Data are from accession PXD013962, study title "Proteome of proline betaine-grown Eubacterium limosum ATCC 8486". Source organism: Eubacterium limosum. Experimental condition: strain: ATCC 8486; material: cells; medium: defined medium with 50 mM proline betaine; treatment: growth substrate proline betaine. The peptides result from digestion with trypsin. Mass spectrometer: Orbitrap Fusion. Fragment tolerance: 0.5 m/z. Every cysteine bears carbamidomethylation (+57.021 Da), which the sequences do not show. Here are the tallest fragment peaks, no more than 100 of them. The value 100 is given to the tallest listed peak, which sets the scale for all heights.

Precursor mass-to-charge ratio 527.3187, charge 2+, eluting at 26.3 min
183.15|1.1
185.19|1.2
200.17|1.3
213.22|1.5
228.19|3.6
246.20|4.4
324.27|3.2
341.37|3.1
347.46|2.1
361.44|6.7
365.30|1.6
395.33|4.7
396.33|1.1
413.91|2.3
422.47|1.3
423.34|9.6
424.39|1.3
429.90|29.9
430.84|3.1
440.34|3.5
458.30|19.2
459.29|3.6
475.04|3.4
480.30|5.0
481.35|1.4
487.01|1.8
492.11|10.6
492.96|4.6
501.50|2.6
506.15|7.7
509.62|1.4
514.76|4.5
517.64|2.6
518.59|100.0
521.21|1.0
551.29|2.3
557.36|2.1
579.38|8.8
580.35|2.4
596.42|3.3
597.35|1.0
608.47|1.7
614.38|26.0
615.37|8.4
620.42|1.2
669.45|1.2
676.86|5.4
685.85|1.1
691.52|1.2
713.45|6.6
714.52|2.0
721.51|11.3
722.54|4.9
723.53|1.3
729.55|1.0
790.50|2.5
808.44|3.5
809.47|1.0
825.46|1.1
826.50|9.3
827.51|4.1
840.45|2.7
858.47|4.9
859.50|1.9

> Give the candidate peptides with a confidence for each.
QVLVGVPDVK - 99%

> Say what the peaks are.
246.20 → y2
458.30 → y4
557.36 → y5
614.38 → y6
713.45 → y7
826.50 → y8
413.91 → y8²⁺
341.37 → b3
440.34 → b4
808.44 → b8
324.27 → b3-NH3
423.34 → b4-NH3
480.30 → b5-NH3
579.38 → b6-NH3
790.50 → b8-H2O
518.59 → parent-H2O²⁺
424.39 → b4-NH3 M+1
459.29 → y4 M+1
481.35 → b5-NH3 M+1
580.35 → b6-NH3 M+1
615.37 → y6 M+1
714.52 → y7 M+1
827.51 → y8 M+1